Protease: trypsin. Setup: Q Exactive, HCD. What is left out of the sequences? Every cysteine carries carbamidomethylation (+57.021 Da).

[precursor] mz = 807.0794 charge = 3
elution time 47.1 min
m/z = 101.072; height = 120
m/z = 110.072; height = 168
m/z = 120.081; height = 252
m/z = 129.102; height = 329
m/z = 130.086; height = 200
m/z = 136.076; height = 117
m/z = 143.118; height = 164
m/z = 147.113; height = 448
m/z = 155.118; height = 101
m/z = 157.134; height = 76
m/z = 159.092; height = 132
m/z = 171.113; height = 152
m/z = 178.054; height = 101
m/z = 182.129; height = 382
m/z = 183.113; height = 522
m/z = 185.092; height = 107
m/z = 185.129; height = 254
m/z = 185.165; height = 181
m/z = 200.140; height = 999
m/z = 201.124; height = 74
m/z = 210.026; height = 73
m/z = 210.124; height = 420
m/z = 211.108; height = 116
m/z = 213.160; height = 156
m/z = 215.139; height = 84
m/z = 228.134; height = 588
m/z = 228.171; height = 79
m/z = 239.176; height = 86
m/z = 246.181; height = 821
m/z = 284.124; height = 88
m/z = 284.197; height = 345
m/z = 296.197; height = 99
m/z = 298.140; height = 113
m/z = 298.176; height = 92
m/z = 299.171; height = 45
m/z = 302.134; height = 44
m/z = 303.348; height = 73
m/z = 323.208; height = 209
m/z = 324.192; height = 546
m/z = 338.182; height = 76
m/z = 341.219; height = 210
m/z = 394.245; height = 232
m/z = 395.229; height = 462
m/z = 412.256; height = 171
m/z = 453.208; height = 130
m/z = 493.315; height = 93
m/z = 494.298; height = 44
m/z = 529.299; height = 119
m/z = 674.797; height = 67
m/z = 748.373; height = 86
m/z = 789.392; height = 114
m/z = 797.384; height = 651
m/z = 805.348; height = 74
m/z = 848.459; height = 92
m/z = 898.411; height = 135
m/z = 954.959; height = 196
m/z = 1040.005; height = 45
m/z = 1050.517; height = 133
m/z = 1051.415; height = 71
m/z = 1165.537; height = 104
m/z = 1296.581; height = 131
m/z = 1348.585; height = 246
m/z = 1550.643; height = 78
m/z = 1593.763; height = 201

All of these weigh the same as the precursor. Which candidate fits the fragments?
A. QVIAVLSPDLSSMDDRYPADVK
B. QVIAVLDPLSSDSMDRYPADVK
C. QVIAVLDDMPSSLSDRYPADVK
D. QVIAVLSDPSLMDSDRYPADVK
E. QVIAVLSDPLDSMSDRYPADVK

The answer is D. Matched b and y ions per candidate: 11 for A, 11 for B, 11 for C, 15 for D and 13 for E.

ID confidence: confident, 99%
Assignments:
  147.113 y1
  246.181 y2
  529.299 y5
  848.459 y7
  1050.517 y9
  1165.537 y10
  1296.581 y11
  1593.763 y14
  797.384 y14++
  898.411 y16++
  954.959 y17++
  1040.005 y19++
  228.134 b2
  341.219 b3
  412.256 b4
  129.102 y1-H2O
  130.086 y1-NH3
  228.171 y2-H2O
  210.124 b2-H2O
  211.108 b2-NH3
  323.208 b3-H2O
  324.192 b3-NH3
  394.245 b4-H2O
  395.229 b4-NH3
  493.315 b5-H2O
  494.298 b5-NH3
  101.072 a1
  200.140 a2
  143.118 int(AV-CO)
  157.134 int(IA-CO)
  171.113 int(AV)
  183.113 int(LS-H2O)
  185.092 int(PS)
  185.129 int(IA)
  185.165 int(VI-CO)
  201.124 int(LS)
  213.160 int(VI)
  284.124 int(PAD)
  284.197 int(VIA)
  298.176 int(PSL)
  136.076 Imm-Y